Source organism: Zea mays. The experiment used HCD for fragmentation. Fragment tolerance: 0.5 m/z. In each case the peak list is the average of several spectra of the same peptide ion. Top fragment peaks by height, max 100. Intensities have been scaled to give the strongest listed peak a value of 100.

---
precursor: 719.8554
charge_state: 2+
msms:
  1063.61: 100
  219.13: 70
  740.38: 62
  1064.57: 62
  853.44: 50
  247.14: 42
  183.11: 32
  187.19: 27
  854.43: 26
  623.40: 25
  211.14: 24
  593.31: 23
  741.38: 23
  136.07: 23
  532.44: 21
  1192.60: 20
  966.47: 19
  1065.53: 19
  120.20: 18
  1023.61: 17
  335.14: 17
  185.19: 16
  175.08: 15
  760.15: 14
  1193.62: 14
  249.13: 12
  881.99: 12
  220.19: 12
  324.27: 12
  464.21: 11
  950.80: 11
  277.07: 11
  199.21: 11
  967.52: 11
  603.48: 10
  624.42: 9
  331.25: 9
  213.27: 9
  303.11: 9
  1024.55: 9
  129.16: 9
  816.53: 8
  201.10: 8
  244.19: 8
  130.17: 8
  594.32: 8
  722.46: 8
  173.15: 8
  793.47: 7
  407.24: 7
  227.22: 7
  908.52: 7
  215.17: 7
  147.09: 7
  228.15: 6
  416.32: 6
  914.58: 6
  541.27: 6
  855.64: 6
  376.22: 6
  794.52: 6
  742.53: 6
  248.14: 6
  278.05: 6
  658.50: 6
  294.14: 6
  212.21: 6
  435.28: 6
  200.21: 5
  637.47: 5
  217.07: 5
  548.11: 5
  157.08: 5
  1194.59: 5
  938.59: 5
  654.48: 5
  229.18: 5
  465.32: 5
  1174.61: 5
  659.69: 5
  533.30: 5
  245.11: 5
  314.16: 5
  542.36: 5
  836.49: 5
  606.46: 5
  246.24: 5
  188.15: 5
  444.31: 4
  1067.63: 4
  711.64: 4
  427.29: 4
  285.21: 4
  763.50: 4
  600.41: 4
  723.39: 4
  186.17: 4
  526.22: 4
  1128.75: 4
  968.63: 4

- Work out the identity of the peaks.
  175.08: y1
335.14: y2
464.21: y3
593.31: y4
740.38: y5
853.44: y6
427.29: y6^2
966.47: y7
1063.61: y8
532.44: y8^2
1192.60: y9
247.14: b2
376.22: b3
157.08: y1-H2O
1174.61: y9-H2O
219.13: a2
120.20: Imm-F
594.32: y4 13C
741.38: y5 13C
854.43: y6 13C
967.52: y7 13C
1064.57: y8 13C
1193.62: y9 13C

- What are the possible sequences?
  VFEPLLFEEC[Carbamidomethyl]R
Confidence: 99%

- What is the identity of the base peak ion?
  mz=1063.61; ion=y8; description=the last 8 residues (PLLFEECR), charge 1+

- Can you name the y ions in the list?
  y1, y2, y3, y4, y5, y6, y7, y8 and y9.